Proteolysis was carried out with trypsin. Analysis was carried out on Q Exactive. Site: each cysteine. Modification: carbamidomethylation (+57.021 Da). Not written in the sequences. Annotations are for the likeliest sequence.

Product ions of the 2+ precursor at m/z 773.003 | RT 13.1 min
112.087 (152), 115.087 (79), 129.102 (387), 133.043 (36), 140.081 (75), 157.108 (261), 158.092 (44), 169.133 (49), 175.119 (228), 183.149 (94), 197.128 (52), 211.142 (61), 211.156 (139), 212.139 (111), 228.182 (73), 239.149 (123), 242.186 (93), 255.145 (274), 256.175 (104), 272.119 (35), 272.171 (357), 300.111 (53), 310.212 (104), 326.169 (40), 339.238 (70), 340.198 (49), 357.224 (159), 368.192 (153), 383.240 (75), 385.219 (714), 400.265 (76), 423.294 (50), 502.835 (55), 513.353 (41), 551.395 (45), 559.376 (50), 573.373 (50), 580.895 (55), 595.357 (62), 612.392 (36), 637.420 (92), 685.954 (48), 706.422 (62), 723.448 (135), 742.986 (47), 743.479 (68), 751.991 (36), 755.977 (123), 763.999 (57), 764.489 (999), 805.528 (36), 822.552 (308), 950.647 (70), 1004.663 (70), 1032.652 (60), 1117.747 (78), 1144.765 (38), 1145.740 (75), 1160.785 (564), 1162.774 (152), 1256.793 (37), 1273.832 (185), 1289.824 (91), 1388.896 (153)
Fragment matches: [(175.119, "y1"), (272.171, "y2"), (400.265, "y3"), (513.353, "y4"), (822.552, "y7"), (950.647, "y8"), (1160.785, "y10"), (580.895, "y10++"), (1289.824, "y11"), (1388.896, "y12"), (256.175, "b2"), (385.219, "b3"), (595.357, "b5"), (723.448, "b6"), (1032.652, "b9"), (1145.740, "b10"), (573.373, "b10++"), (1273.832, "b11"), (637.420, "b11++"), (157.108, "y1-H2O"), (158.092, "y1-NH3"), (255.145, "y2-NH3"), (383.240, "y3-NH3"), (805.528, "y7-NH3"), (239.149, "b2-NH3"), (368.192, "b3-NH3"), (706.422, "b6-NH3"), (1256.793, "b11-NH3"), (228.182, "a2"), (357.224, "a3"), (1004.663, "a9"), (1117.747, "a10"), (763.999, "p-H2O++"), (764.489, "p-NH3++"), (183.149, "internal PL-CO"), (211.142, "internal PL"), (242.186, "internal LK"), (310.212, "internal PLV"), (326.169, "internal VEP"), (339.238, "internal PLK"), (423.294, "internal PLVI"), (112.087, "R-NH3 immonium")]
Putative IDs:
  RVEPLKPLVIKPR [secure]
Modifications: none
Theoretical neutral mass: 1543.9926 Da
Matched intensity: 79%
Cleavages seen: 9 of 12
Observed mass: 1543.991 Da